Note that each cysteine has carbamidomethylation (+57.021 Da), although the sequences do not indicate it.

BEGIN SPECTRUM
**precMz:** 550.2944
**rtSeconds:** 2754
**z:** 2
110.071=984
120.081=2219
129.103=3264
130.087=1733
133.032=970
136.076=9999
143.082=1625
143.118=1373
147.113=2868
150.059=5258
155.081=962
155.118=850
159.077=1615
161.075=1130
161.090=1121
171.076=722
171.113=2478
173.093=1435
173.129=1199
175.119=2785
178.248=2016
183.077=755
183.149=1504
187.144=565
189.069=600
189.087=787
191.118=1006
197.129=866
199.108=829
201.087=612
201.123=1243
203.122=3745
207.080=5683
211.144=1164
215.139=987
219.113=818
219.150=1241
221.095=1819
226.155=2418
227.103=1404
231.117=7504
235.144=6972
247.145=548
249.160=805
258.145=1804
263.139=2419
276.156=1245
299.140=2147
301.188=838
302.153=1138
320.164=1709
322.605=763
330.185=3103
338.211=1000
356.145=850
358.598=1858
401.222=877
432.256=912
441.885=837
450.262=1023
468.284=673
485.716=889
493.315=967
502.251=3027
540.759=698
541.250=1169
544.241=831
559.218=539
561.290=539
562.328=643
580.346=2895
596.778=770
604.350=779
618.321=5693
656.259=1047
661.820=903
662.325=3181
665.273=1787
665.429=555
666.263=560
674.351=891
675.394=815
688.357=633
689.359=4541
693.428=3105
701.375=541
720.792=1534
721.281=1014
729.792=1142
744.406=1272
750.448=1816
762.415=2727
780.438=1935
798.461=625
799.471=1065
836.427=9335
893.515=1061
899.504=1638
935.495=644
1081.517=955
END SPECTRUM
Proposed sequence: EAPKPVASLGM
ID confidence: 80%
Lower-ranked matches: another sequence or form 20%
Neutral mass: 1098.574 Da
Ions assigned:
150.059: y1
173.093: a2
183.077: b2-18
189.069: y2-18
201.087: b2
207.080: y2
302.153: y3-18
320.164: y3
604.350: b6-18
674.351: y7
762.415: b8-18
893.515: b9
899.504: y9

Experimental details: The sample was taken from Moorella thermoacetica ATCC 39073. Enzyme used for proteolysis: trypsin. Acquisition details: instrument Orbitrap Fusion Lumos, fragmentation HCD.